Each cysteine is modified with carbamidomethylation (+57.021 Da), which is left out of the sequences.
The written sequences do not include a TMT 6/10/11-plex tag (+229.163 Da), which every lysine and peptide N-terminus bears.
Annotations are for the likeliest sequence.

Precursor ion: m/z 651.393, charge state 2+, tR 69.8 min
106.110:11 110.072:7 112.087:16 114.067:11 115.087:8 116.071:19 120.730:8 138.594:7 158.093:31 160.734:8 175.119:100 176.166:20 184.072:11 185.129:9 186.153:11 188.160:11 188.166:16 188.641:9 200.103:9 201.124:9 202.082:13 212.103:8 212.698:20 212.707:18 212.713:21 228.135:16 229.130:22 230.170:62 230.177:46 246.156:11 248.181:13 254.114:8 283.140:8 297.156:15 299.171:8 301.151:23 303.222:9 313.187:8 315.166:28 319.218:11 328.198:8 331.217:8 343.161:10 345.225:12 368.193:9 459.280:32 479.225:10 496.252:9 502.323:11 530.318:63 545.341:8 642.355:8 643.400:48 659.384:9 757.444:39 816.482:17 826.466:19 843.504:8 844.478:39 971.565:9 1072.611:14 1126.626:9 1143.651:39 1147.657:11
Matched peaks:
112.09 imm(R-NH3)
158.09 y1-NH3
175.12 y1
184.07 int NS-H2O
185.13 int AL
200.10 int QA
201.12 int SL
202.08 int NS
228.14 int LN
229.13 y2-NH3
230.17 intact tag
246.16 y2
297.16 int LNS-H2O
299.17 int ALN
303.22 a1
313.19 int QAL
315.17 int LNS
328.20 y3-NH3
331.22 b1
345.23 y3
459.28 b2
502.32 a3
530.32 b3
545.34 y5
642.36 y6-NH3
643.40 b4
659.38 y6
757.44 b5
816.48 a6
826.47 b6-H2O
843.50 y8
844.48 b6
971.57 y9
Proposed peptide: TQALNSLVAR
Confidence: firm, 99%
Modified residues: only the fixed ones
Chemical formula: C53[13C]4H101N16[15N]O17
Theoretical neutral mass: 1300.7666 Da
Share of listed intensity explained: 62%
Bonds covered: 9 of 9
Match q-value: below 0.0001
Protein match: GM14617p (Mccc1, Q9V9T5)
Organism: Drosophila melanogaster
Neutral mass: 1300.771 Da

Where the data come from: organism=Drosophila melanogaster. Experimental condition: material: whole embryos; time: 3-5 h after egg laying (post-MZT); extract: iPOND streptavidin pull-down of EdU-labelled nascent chromatin; multiplexed conditions: EdU pulse and thymidine chase replicates. The peptides result from digestion with trypsin. Frag. method: HCD.